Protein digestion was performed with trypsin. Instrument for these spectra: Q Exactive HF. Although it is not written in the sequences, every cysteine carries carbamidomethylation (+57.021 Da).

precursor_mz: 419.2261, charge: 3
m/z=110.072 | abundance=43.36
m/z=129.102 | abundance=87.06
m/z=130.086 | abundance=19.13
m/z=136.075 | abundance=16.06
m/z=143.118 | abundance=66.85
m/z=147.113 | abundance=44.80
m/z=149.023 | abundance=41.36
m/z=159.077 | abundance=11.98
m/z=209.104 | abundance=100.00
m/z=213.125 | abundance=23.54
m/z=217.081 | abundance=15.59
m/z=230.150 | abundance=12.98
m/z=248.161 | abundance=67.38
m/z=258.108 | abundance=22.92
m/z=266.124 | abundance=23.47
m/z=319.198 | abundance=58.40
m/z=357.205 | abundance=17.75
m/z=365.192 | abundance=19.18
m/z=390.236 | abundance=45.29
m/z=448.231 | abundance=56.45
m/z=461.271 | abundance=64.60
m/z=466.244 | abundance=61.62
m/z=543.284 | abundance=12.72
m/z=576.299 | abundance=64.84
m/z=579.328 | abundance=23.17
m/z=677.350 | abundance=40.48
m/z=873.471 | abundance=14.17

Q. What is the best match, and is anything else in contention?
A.
* AHGVTLTDAAATK (99%)

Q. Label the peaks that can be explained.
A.
| m/z | ion |
|---|---|
| 110.072 | imm H |
| 129.102 | y1-H2O |
| 130.086 | y1-NH3 |
| 147.113 | y1 |
| 209.104 | b2 |
| 217.081 | internal-TD |
| 230.150 | y2-H2O |
| 248.161 | y2 |
| 258.108 | internal-DAA |
| 266.124 | b3 |
| 319.198 | y3 |
| 365.192 | b4 |
| 390.236 | y4 |
| 448.231 | b5-H2O |
| 461.271 | y5 |
| 466.244 | b5 |
| 576.299 | y6 |
| 579.328 | b6 |
| 677.350 | y7 |
| 873.471 | y9-H2O |

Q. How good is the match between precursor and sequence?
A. Against the calculated m/z of 419.2262, the error is -0.3 ppm.

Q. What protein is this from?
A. Iron-sulfur cluster insertion protein ErpA (erpA, A0ACD4BA84, Microbacterium maritypicum), residues 13 to 25.

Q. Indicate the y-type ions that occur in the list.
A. y1, y2, y3, y4, y5, y6 and y7.